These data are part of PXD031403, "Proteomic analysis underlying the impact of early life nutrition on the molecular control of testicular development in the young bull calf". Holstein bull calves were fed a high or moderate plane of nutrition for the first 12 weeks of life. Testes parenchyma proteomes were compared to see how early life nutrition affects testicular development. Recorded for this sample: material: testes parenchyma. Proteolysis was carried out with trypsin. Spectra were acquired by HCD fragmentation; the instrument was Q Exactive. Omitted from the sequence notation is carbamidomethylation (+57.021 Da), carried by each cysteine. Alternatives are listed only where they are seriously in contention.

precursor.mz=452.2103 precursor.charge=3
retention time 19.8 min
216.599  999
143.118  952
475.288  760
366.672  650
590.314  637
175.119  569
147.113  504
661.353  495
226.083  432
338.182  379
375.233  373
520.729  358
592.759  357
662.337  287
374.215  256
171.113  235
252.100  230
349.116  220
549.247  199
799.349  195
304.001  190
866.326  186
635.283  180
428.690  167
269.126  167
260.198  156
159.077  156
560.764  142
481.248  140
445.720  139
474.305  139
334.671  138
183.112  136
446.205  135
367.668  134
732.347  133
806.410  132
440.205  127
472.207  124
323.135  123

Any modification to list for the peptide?
Yes. To report: oxidation on M11.

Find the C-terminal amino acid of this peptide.
Arginine (R).

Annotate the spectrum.
143.118: a2
171.113: b2
175.119: y1
428.690: y8(2+)
440.205: y9-CH4SO(2+)
446.205: precursor-H2O(3+)
472.207: y9(2+)
481.248: b6-H2O
520.729: y10(2+)
549.247: y11(2+)
560.764: y12-CH4SO(2+)
592.759: y12(2+)
799.349: y7

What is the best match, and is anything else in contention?
GLSGPSGPGHM(ox)ADR (firm)